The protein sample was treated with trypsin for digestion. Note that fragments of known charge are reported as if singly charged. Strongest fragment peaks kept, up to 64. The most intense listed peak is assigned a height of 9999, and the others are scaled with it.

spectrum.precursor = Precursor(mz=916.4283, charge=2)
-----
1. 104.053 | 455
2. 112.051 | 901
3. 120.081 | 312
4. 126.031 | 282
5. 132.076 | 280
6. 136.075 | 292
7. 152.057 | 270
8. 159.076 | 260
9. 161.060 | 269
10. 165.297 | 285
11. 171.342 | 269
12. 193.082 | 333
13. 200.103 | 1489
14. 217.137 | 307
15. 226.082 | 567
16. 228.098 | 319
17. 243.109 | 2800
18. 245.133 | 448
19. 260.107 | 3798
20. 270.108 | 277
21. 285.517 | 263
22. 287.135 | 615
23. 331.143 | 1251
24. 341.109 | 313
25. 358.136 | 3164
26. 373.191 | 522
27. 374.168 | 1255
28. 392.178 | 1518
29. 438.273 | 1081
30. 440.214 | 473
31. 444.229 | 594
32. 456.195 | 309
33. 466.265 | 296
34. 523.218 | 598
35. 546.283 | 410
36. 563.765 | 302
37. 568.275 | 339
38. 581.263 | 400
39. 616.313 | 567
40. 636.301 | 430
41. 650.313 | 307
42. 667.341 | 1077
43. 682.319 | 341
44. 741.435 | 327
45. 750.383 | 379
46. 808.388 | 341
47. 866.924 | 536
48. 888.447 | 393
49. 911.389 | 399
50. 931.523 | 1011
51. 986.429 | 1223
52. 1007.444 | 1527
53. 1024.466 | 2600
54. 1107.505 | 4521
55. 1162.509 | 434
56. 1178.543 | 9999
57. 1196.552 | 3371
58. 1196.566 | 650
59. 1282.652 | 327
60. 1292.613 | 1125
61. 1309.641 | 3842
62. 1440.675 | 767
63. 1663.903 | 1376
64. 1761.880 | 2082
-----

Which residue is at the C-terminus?
The residue is serine (S).

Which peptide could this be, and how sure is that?
NQDPLNDNITALMQASS - very high, 99%

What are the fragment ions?
Imm-M (104.053); internal AS (159.076); y2 (193.082); internal QA (200.103); internal LM-CO (217.137); b2-NH3 (226.082); b2 (243.109); internal LM (245.133); internal MQ (260.107); internal QAS (287.135); internal MQA (331.143); b3-NH3 (341.109); b3 (358.136); internal LMQ (373.191); y4-H2O (374.168); y4 (392.178); internal DPLN (440.214); internal ALMQ (444.229); y5 (523.218); b5 (568.275); y6 (636.301); internal PLNDNI (667.341); b6 (682.319); y8 (808.388); b8 (911.389); b9-NH3 (1007.444); b9 (1024.466); b10-H2O (1107.505); b11-H2O (1178.543); b11 (1196.552); b12-NH3 (1292.613); b12 (1309.641); b13 (1440.675)

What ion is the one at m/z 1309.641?
m/z 1309.641 is assigned as b12, that is, the first 12 residues (NQDPLNDNITAL), charge 1+.

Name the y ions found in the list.
y2, y4, y5, y6 and y8.